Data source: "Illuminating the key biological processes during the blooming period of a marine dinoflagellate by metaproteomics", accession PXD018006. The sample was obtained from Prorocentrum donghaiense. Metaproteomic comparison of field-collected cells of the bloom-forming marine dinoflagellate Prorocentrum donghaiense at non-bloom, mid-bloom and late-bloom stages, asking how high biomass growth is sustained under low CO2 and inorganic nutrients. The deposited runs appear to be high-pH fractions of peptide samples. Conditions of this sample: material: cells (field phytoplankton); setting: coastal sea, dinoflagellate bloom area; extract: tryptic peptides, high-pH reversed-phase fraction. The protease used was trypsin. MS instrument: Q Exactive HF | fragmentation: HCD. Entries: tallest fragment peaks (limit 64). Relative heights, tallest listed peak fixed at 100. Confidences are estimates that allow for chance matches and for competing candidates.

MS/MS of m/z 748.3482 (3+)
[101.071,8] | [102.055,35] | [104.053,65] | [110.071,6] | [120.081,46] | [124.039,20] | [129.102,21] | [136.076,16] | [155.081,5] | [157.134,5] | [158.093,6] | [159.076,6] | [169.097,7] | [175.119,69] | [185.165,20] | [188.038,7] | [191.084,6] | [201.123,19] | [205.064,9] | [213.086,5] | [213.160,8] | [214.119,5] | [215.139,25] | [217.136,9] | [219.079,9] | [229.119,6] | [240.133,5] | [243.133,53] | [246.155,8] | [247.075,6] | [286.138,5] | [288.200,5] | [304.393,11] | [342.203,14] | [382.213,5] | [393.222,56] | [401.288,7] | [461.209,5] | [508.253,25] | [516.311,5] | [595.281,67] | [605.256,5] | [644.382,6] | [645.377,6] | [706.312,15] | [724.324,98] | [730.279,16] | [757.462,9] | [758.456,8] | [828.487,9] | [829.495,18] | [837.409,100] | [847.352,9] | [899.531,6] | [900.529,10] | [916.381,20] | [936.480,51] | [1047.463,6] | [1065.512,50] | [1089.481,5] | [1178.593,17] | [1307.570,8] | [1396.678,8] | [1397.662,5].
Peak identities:
ion	m/z
y1 +R	175.12
y2 +A	246.16
y3 +F	393.22
y4 +D	508.25
y5 +S	595.28
y6 +E	724.32
y7 +I	837.41
y8 +V	936.48
y9 +E	1065.51
y10 +L	1178.59
b2 +GM(ox)	205.06
b14	1307.57
y1-NH3	158.09
y6-H2O	706.31
b9-H2O	730.28
internal-VI-CO	185.17
internal-EV-CO	201.12
internal-VI	213.16
internal-GGV	214.12
internal-LE-CO	215.14
internal-EV	229.12
internal-LE	243.13
internal-LEV	342.20
immonium E	102.06
immonium M	104.05
immonium F	120.08
Possible sequences:
  GM(ox)GGESGGVIGM(ox)LEVIESDFAR (secure, 99%)
Elemental formula: C93H151N25O35S2 | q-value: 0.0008 | Precursor neutral mass: 2242.023 Da